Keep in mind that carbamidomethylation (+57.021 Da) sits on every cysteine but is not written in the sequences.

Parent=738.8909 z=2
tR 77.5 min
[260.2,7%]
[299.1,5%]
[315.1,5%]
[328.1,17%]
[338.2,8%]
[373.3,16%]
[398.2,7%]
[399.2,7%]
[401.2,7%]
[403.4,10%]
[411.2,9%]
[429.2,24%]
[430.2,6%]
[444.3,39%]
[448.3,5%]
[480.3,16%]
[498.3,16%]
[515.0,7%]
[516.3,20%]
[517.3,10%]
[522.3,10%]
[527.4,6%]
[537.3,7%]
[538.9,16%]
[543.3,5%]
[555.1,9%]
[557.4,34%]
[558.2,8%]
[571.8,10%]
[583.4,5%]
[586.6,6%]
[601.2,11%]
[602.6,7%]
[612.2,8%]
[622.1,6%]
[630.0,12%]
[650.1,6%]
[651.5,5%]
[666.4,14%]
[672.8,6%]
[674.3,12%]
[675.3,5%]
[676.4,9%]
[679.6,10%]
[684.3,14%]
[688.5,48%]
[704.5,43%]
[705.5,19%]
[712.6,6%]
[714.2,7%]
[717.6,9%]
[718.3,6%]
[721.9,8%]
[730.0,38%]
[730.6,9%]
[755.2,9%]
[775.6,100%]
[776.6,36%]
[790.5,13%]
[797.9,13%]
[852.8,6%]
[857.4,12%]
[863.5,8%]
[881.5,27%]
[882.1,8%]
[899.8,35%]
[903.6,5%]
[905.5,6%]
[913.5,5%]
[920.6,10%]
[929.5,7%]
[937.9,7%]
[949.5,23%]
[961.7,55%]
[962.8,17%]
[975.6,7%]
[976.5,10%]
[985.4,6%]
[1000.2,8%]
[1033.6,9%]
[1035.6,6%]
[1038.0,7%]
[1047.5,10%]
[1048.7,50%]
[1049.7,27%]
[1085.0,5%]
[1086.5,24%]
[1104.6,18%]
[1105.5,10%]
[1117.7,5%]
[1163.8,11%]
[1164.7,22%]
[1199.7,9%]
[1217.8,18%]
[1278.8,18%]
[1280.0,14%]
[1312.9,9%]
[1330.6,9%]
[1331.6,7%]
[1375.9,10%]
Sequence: TPDDSWAFLALLK 99%
Calculated mass: 1475.7660 Da; Source protein: Ribonuclease 3 (rnc, U1GER9)
Ions assigned: 260.2 [y2] | 373.3 [y3] | 401.2 [a4] | 411.2 [b4-H2O] | 429.2 [b4] | 430.2 [b4 13C] | 444.3 [y4] | 498.3 [b5-H2O] | 516.3 [b5] | 557.4 [y5] | 558.2 [y5 13C] | 684.3 [b6-H2O] | 688.5 [y12^2+] | 704.5 [y6] | 705.5 [y6 13C] | 730.0 [parent-H2O^2+] | 775.6 [y7] | 776.6 [y7 13C] | 920.6 [b8] | 961.7 [y8] | 962.8 [y8 13C] | 1033.6 [b9] | 1048.7 [y9] | 1049.7 [y9 13C] | 1086.5 [b10-H2O] | 1104.6 [b10] | 1105.5 [b10 13C] | 1163.8 [y10] | 1199.7 [b11-H2O] | 1217.8 [b11] | 1278.8 [y11] | 1280.0 [y11 13C] | 1330.6 [b12] | 1331.6 [b12 13C] | 1375.9 [y12]

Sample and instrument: Origin (species): Cutibacterium granulosum DSM 20700. Digestion enzyme: trypsin. Note that the data were acquired on Orbitrap Fusion Lumos with CID fragmentation. Fragment m/z values are accurate only to about 0.5.